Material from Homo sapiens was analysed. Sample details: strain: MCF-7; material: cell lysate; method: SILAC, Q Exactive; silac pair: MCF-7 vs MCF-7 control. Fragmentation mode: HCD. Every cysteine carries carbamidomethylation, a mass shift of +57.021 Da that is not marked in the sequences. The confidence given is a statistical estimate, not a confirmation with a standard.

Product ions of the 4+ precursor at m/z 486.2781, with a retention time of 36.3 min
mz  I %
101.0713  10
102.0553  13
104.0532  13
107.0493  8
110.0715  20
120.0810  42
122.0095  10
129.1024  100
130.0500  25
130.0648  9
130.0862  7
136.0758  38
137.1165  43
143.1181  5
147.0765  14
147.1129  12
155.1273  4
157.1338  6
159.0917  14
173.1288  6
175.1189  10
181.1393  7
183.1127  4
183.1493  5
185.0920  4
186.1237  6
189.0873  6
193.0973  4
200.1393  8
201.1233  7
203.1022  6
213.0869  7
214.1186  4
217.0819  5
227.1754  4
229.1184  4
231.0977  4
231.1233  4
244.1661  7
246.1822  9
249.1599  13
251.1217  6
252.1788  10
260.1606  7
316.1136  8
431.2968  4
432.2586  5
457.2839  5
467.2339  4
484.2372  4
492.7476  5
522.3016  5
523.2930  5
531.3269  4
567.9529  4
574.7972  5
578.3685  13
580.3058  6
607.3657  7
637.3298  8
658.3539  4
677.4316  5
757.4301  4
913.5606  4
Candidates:
1. AKTEWLDGKHVVFGKVK [99%]
Mods: none; Elemental formula: C91H144N24O23; From protein: Peptidyl-prolyl cis-trans isomerase A (PPIA, P62937); Protein positions: 117-133; Species: Homo sapiens; Residues whose order the peaks leave open: A1-K2, T3-K9, H10-V11, G14-K15
Assignments:
* 102.0553 = immonium E
* 110.0715 = immonium H
* 120.0810 = immonium F
* 129.1024 = y(1)-18
* 130.0862 = y(1)-17
* 147.1129 = y(1)
* 159.0917 = immonium W
* 183.1127 = b(2)-17
* 200.1393 = b(2)
* 246.1822 = y(2)
* 431.2968 = y(4)
* 432.2586 = internal VFGK
* 457.2839 = y(8)^2
* 574.7972 = b(10)-18^2
* 578.3685 = y(5)
* 677.4316 = y(6)
* 913.5606 = y(8)